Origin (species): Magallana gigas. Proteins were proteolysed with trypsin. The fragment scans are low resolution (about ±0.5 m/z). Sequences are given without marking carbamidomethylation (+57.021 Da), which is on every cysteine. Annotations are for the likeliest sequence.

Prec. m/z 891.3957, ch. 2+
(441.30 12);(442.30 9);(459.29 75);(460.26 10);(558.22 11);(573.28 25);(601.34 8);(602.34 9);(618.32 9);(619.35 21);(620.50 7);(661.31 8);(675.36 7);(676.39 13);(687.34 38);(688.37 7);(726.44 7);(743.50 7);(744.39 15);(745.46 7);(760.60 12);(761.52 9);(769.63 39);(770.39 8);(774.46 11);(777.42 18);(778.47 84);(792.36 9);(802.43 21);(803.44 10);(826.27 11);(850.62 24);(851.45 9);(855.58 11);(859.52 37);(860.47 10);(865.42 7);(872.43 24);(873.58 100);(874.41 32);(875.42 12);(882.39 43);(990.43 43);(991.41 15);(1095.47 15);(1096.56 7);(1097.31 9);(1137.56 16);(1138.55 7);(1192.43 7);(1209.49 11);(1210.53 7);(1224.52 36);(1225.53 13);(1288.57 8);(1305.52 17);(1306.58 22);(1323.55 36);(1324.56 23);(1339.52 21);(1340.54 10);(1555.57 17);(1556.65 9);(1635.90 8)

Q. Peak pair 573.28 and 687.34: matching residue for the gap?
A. Observed difference: 114.06. Matching residue: asparagine (N). Residue mass: 114.04.

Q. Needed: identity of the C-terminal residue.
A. K (lysine).

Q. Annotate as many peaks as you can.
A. y4 at 459.29; y5 +N at 573.28; y6 +N at 687.34; y7 +D at 802.43; y9 +TS at 990.43; y10 +M[Oxidation] at 1137.56; y11 +S at 1224.52; y12 +D at 1339.52; y14 +SE at 1555.57; y14²⁺ at 778.47; b5 at 558.22; b7 +SM[Oxidation] at 792.36; b10 +TSD at 1095.47; b11 +N at 1209.49; b12 +N at 1323.55; y4-H2O at 441.30; y8-NH3 at 872.43; y12-H2O²⁺ at 661.31; b7-H2O at 774.46; b11-NH3 at 1192.43; b12-H2O at 1305.52; b12-NH3 at 1306.58; a8 at 865.42; parent-H2O²⁺ at 882.39; y4 iso1 at 460.26; y6 iso1 at 688.37; y7 iso1 at 803.44; y9 iso1 at 991.41; b10 iso1 at 1096.56; y10 iso1 at 1138.55; b11 iso1 at 1210.53; y11 iso1 at 1225.53; b12 iso1 at 1324.56; y12 iso1 at 1340.54; y14 iso1 at 1556.65

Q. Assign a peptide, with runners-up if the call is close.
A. LLSEDSM[Oxidation]TSDNNPTNK - 0.99